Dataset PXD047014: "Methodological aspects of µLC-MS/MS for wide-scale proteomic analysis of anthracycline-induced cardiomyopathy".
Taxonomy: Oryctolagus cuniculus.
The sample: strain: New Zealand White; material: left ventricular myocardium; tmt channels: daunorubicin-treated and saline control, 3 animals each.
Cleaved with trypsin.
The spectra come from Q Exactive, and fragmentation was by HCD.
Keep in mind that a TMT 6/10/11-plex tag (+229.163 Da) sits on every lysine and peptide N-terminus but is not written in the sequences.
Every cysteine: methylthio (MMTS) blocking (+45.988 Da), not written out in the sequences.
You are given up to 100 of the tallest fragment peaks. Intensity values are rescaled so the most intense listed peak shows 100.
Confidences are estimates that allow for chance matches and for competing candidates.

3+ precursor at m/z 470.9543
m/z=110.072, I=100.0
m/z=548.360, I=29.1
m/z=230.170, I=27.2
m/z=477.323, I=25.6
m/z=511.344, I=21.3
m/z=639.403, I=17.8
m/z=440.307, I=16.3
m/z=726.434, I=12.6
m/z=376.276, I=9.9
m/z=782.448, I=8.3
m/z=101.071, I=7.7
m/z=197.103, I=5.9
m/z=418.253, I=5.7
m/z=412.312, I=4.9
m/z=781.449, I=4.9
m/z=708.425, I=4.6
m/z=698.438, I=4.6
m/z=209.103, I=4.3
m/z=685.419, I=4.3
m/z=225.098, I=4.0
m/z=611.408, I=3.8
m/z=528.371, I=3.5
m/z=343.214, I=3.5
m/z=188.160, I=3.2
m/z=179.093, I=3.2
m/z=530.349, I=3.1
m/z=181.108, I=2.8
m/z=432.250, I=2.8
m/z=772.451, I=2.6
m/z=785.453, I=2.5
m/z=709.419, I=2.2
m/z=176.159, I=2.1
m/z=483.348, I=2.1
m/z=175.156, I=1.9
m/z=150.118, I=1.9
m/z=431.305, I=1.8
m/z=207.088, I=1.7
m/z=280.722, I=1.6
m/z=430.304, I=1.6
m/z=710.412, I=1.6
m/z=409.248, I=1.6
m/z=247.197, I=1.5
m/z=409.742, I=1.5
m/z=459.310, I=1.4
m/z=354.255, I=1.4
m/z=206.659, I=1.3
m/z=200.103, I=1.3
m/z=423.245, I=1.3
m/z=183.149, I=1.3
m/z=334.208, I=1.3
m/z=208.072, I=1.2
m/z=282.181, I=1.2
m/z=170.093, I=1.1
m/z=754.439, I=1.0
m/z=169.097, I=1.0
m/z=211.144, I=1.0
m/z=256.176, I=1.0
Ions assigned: y1 +K (376.276) | y2 +T (477.323) | y3 +A (548.360) | y4 +H (685.419) | y4^2+ (343.214) | y5 +S (772.451) | b2 +PL (440.307) | b3 +A (511.344) | b4 +Q (639.403) | b5 +S (726.434) | b6^2+ +H (432.250) | y2-H2O (459.310) | y3-H2O (530.349) | y4-H2O^2+ (334.208) | y5-H2O (754.439) | b5-H2O (708.425) | b6-H2O^2+ (423.245) | a2 (412.312) | a3 (483.348) | a4 (611.408) | a5 (698.438) | internal-HA-CO (181.108) | internal-SH-CO (197.103) | internal-AQ (200.103) | internal-SH-H2O (207.088) | internal-HA (209.103) | internal-SH (225.098) | imm. Q (101.071) | imm. H (110.072) | whole tag (230.170)
Peptide: PLAQSHATK
Estimated confidence: near certain, 99%
Competing matches: none close
PTMs: only the fixed ones; Molecular formula: C57[13C]8H109N15[15N]2O17; Calculated mass: 1409.8396 Da; Error: +1.0 ppm; Matched intensity: 84%; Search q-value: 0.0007; Observed mass: 1409.841 Da; Stretches of unproven order: P1-L2